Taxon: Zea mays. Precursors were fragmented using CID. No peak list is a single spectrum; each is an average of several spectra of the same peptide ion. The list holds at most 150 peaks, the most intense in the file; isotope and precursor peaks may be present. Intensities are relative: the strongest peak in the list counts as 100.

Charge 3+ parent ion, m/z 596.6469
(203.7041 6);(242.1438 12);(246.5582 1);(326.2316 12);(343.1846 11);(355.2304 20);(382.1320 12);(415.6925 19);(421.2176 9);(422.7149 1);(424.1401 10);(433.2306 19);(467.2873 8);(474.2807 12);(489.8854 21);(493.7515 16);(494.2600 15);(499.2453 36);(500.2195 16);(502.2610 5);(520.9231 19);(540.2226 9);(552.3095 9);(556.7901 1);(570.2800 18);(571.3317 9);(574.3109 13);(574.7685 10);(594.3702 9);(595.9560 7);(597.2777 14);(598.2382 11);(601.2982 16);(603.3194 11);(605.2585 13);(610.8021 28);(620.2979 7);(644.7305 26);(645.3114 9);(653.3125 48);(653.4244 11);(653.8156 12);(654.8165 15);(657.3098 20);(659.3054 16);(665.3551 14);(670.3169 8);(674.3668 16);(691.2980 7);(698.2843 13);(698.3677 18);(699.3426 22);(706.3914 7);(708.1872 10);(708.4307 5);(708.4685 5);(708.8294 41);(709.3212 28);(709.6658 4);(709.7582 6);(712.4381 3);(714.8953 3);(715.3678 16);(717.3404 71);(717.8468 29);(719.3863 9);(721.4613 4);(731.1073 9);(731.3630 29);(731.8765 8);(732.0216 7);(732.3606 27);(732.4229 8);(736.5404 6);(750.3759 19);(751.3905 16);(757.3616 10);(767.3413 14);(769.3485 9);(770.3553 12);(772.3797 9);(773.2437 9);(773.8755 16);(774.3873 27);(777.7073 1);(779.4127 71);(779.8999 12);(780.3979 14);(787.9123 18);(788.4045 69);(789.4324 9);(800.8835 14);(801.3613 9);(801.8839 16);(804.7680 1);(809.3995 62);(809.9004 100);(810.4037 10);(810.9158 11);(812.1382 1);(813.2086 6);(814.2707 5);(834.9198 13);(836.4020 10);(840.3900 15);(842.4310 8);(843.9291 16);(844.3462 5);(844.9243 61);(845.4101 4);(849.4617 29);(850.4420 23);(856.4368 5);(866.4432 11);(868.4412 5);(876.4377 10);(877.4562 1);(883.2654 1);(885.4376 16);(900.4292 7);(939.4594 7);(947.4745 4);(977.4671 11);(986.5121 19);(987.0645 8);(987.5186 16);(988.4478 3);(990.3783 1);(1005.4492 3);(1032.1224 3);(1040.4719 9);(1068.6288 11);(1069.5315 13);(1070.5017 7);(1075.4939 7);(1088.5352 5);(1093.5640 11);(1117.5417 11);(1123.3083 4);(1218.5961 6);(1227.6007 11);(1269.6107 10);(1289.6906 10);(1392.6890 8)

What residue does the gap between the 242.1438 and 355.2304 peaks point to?
Gap 113.0866: leucine or isoleucine (L/I), residue mass 113.0841.

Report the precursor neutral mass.
The neutral mass is 1786.919 Da, from (m/z − 1.00728) × 3.

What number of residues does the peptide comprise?
It has 15 residues.

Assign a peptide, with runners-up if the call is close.
1) VAALQSTMHVFELWR	0.99

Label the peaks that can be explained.
474.2807	y3
603.3194	y4
750.3759	y5
849.4617	y6
986.5121	y7
493.7515	y7++
1117.5417	y8
1218.5961	y9
653.3125	y10++
717.3404	y11++
773.8755	y12++
809.3995	y13++
844.9243	y14++
242.1438	b3
355.2304	b4
939.4594	b9
343.1846	y2-H2O
601.2982	y9-NH3++
708.8294	y11-NH3++
800.8835	y13-NH3++
836.4020	y14-NH3++
552.3095	b6-H2O
494.2600	y7++ isotope
653.8156	y10++ isotope
709.3212	y11-NH3++ isotope
717.8468	y11++ isotope
751.3905	y5 isotope
774.3873	y12++ isotope
809.9004	y13++ isotope
810.4037	y13++ 2nd isotope
810.9158	y13++ 3rd isotope
987.5186	y7 isotope

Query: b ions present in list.
b3, b4 and b9.

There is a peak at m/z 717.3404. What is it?
m/z 717.3404 is identified as y11++, representing the last 11 residues (QSTMHVFELWR), charge 2+.

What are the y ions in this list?
y3, y4, y5, y6, y7, y8, y9, y10, y11, y12, y13 and y14.